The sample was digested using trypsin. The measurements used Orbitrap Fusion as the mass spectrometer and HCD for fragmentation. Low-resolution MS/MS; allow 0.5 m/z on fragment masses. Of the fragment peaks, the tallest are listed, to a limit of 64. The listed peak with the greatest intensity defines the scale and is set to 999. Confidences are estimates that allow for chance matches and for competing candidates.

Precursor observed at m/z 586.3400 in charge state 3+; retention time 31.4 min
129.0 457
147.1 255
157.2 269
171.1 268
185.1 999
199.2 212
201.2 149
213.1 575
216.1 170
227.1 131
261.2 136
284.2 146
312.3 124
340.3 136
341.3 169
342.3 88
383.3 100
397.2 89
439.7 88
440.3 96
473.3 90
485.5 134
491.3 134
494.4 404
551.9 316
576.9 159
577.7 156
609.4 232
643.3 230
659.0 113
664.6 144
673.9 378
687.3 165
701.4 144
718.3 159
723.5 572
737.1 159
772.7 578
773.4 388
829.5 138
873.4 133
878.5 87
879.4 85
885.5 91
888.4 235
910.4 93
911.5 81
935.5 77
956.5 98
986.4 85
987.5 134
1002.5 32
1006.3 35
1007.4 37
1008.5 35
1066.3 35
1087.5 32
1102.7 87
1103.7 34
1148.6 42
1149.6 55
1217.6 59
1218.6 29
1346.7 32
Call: VLVVEDN(deam)ALLRHHLK
Match confidence: 0.98
Molecular formula: C79H133N23O22
Monoisotopic mass: 1755.9996 Da
Mass error: -0.8 ppm
Labelled peaks:
a2	185.1
y13²⁺	772.7
b2	213.1
y12²⁺	723.5
y1-H2O	129.0
y8²⁺	494.4
y11²⁺	673.9
y9²⁺	551.9
y1	147.1
y10²⁺	609.4
y3²⁺	199.2
a3	284.2
y14²⁺	829.5
y8	987.5
b3	312.3
a4	383.3
y3	397.2
y9	1102.7
y10	1217.6
y9 iso1	1103.7
y11	1346.7
y10 iso1	1218.6